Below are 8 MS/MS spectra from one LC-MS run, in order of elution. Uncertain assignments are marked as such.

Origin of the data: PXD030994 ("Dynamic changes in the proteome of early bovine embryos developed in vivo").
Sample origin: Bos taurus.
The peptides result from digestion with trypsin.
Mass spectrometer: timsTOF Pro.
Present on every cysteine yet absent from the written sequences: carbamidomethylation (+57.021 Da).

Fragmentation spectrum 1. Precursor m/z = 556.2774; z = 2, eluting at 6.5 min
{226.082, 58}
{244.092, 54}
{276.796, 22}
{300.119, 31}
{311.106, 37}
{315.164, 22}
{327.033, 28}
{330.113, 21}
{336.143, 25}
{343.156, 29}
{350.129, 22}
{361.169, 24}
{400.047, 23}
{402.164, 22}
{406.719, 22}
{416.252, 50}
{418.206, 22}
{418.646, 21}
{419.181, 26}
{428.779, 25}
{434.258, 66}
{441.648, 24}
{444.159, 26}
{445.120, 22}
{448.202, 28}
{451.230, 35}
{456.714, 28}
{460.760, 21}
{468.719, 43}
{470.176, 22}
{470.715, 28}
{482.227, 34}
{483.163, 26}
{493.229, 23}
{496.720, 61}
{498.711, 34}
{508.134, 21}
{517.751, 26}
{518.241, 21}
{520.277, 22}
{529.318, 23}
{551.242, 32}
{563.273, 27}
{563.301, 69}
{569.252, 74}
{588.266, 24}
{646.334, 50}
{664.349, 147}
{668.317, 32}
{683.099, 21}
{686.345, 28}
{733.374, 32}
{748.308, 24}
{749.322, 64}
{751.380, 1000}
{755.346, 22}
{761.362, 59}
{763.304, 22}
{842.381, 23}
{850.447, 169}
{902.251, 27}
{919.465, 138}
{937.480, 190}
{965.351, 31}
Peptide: SSSVSPSASFR
Chance of being right: 0.55
Peak labels: b_3-18 244.09; b_4-18 343.16; b_4 361.17; b_5 448.20; y_6-18 646.33; y_6 664.35; y_7-18 733.37; y_7 751.38; y_8 850.45; y_9-18 919.47; y_9 937.48

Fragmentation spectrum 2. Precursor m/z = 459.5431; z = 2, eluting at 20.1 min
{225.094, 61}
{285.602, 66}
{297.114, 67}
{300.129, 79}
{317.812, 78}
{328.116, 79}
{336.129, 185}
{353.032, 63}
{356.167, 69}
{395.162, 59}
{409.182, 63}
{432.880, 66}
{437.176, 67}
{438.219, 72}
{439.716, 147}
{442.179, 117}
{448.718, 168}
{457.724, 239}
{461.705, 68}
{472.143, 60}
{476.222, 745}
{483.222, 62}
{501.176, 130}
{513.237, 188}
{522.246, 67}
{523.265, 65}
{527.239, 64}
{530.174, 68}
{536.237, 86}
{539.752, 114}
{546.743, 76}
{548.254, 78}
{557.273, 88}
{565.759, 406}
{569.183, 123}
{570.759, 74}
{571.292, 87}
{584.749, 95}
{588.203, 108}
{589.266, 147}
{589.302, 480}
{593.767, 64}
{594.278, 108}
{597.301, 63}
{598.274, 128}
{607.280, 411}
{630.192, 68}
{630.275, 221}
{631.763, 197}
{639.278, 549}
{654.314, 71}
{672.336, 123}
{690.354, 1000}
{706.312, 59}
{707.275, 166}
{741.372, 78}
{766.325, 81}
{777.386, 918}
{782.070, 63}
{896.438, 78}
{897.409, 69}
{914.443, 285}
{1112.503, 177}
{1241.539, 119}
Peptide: no confident match

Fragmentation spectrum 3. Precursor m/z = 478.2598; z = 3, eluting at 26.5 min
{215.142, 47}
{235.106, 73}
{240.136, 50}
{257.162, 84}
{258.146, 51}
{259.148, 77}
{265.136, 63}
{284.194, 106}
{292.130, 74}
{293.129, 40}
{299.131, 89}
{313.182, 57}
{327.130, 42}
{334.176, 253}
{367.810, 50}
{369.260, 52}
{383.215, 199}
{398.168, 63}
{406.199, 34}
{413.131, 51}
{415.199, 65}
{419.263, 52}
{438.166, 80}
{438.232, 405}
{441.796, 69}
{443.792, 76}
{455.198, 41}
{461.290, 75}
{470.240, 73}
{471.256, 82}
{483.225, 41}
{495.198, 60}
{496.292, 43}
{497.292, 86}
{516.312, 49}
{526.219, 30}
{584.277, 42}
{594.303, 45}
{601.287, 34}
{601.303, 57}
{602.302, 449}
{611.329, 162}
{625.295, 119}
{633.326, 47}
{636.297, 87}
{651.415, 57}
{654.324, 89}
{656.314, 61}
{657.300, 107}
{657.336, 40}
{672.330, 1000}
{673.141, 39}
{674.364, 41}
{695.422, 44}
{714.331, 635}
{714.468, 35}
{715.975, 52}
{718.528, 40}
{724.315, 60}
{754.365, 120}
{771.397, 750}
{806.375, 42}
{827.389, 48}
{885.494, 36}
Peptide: unassigned

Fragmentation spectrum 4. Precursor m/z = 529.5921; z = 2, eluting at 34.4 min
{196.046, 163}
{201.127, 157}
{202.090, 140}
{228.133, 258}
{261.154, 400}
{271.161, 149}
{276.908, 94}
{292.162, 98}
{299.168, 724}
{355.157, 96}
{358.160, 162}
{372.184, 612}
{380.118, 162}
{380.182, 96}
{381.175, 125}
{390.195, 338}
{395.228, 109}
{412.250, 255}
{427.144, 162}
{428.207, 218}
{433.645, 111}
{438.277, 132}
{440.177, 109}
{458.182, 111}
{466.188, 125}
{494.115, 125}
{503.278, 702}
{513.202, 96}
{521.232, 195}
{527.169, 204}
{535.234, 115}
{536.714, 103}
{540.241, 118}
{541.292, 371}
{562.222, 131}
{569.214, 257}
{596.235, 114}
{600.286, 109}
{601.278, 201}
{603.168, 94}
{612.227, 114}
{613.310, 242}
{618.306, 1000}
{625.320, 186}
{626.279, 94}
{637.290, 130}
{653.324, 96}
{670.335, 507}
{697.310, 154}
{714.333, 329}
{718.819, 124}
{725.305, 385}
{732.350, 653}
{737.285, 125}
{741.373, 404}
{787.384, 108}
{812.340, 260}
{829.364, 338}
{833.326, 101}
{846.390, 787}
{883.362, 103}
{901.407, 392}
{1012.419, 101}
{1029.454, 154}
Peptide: unknown

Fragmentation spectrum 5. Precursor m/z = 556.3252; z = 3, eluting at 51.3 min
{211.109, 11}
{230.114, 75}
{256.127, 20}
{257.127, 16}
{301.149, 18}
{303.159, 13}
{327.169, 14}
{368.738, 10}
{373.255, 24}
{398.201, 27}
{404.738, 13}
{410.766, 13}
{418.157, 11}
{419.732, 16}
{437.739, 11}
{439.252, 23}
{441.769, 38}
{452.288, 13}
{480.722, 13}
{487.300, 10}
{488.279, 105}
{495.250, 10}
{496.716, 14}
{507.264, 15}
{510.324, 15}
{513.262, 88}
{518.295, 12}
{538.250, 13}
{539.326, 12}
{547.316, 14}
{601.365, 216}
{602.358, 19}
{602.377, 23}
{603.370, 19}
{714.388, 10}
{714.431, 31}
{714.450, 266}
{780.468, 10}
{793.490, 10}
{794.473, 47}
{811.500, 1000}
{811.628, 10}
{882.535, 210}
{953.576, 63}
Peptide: unassigned
A peptide near this m/z would explain some peaks: TGAAPIIDVVR/2 at m/z 556.32, with b_3 230.11; b_4 301.15; y_3 373.26; b_5 398.20; y_4 488.28; y_5 601.37; y_6 714.45; y_7 811.50; y_8 882.54; y_9 953.58

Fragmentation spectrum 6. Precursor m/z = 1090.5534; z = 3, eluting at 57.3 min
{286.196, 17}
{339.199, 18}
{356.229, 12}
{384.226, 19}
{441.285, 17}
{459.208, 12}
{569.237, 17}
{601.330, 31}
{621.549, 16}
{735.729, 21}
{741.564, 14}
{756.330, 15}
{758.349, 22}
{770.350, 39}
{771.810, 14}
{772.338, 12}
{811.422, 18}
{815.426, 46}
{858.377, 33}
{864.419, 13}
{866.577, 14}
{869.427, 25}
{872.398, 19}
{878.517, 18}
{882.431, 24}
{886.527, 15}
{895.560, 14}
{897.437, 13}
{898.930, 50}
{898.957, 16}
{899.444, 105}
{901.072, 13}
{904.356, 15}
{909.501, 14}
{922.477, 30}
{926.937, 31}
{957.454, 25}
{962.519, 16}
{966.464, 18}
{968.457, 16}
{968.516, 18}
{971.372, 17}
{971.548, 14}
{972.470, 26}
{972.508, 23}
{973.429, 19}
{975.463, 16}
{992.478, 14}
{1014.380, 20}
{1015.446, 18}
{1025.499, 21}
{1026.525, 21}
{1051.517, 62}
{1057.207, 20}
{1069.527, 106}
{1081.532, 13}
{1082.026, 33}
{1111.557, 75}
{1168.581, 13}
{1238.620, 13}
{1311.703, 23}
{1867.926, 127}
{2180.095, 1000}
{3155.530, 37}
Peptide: unidentified

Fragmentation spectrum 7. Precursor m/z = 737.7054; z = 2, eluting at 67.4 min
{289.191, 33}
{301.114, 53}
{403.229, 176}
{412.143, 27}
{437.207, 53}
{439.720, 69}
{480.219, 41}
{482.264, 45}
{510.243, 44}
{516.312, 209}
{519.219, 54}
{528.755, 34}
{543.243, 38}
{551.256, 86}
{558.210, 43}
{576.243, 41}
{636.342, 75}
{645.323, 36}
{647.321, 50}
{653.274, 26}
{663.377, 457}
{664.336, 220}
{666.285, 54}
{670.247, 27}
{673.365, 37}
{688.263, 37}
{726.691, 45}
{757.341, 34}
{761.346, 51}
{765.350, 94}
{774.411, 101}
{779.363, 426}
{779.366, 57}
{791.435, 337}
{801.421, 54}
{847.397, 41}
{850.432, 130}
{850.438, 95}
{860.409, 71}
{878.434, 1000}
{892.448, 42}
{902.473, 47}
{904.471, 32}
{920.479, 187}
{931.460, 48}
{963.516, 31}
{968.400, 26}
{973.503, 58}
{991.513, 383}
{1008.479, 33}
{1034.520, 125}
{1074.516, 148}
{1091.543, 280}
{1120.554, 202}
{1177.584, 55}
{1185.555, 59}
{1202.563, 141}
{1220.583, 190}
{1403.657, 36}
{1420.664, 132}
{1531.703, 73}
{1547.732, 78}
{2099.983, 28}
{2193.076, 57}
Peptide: unidentified

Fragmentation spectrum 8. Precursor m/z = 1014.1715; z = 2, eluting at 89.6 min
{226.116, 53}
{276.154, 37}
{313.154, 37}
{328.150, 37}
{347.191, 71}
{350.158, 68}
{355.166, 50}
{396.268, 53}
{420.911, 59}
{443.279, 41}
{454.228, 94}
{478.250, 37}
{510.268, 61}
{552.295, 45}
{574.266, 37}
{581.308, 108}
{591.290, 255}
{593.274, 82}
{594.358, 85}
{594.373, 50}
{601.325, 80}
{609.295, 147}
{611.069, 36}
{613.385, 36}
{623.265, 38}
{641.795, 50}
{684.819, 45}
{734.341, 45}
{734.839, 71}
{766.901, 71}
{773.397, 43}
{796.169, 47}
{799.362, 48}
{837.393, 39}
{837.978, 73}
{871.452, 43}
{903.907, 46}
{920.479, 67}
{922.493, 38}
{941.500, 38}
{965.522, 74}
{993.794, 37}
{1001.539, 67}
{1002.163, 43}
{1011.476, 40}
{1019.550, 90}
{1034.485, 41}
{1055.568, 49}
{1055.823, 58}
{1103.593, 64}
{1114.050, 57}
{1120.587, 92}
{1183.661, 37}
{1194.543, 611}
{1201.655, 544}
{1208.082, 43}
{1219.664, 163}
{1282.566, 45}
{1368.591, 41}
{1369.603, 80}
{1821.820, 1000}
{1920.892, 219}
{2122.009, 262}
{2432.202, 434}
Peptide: no confident match